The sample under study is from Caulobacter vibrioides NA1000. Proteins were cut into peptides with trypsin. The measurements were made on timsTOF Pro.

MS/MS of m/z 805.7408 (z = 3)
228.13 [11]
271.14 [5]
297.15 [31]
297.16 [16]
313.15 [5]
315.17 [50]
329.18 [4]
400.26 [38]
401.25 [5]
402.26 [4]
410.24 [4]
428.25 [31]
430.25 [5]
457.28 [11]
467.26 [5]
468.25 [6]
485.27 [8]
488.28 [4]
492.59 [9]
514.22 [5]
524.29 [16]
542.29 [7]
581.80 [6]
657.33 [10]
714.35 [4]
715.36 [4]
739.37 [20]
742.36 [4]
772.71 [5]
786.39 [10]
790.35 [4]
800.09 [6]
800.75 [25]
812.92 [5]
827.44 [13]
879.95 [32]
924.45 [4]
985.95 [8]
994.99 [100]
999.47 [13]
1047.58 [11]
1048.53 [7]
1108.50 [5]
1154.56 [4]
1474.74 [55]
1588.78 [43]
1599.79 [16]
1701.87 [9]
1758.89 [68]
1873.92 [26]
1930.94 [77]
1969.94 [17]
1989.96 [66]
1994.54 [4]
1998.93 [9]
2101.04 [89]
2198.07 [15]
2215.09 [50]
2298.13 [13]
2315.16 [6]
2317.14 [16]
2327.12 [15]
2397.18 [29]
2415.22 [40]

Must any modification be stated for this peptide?
The answer is no.

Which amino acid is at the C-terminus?
Arginine (R)

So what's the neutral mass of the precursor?
2414.201 Da. Working: subtract the proton mass 1.00728 from the m/z, then multiply by 3.

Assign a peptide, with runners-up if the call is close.
VTNIGGDGLNPNTDFSQGSRLPR
Assignment confidence: 0.99
Not ruled out: nothing close

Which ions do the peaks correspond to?
297.15 [b3-H2O]; 315.17 [b3]; 400.26 [a4]; 410.24 [b4-H2O]; 428.25 [b4]; 457.28 [a5]; 467.26 [b5-H2O]; 468.25 [b5-NH3]; 485.27 [b5]; 524.29 [y9++]; 542.29 [b6]; 581.80 [y10++]; 657.33 [b7]; 714.35 [b8]; 772.71 [y22+++]; 786.39 [y14-NH3++]; 827.44 [b9]; 879.95 [y16++]; 924.45 [b10-NH3]; 1047.58 [y9]; 1474.74 [y13]; 1588.78 [y14]; 1701.87 [y15]; 1758.89 [y16]; 1873.92 [y17]; 1930.94 [y18]; 1969.94 [y19-H2O]; 2101.04 [y20]; 2198.07 [y21-NH3]; 2215.09 [y21]; 2298.13 [y22-H2O]